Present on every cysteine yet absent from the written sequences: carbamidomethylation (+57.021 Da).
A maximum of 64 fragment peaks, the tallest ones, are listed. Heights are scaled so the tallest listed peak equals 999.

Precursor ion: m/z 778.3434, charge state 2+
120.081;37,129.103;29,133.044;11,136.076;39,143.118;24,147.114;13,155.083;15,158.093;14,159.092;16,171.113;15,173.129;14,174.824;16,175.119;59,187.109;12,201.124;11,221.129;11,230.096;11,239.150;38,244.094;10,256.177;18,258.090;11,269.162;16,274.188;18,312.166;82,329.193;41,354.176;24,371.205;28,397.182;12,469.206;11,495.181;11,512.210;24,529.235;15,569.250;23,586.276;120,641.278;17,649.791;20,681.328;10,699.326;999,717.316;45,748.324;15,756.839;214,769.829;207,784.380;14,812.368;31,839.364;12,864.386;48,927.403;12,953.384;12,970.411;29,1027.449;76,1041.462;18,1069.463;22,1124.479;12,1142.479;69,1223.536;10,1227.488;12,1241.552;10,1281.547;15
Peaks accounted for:
imm(F) 120.08
imm(C(cam)) 133.04
imm(Y) 136.08
int. PG 155.08
y(1)-NH3 158.09
y(1) 175.12
int. PC-CO 230.10
int. VR 256.18
int. PC 258.09
y(3)-NH3 312.17
y(3) 329.19
int. VRD 371.21
b(3)-NH3 397.18
b(4)-NH3 512.21
b(4) 529.24
y(5)-NH3 569.25
y(5) 586.28
y(10)-NH3^2 641.28
y(10)^2 649.79
y(11)^2 699.33
y(6) 717.32
precursor-NH3^2 769.83
b(6) 839.36
y(7) 864.39
b(7)-NH3 953.38
b(7) 970.41
y(8) 1027.45
y(9) 1142.48
b(9) 1227.49
y(10)-NH3 1281.55
Interpretation: (+43.01)-DVRDYFMPCPGR
Confidence: 0.85
Competing matches: anything else (prob. 0.15)
PTMs: carbamylation on the N-terminus; Calculated monoisotopic mass: 1554.6708 Da; Explained intensity: 76%; Bonds covered: 9 of 11; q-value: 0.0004; From protein: Hemopexin (HPX, P02790); Position in protein: 223-234; Taxon: Homo sapiens

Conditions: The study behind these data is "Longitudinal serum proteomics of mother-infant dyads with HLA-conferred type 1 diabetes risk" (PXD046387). The sample was taken from Homo sapiens. Experimental condition: material: serum; clinical group: HLA-conferred type 1 diabetes risk; time: time of delivery. The proteins had been digested by trypsin. The measurements used Q Exactive HF as the mass spectrometer and HCD for fragmentation.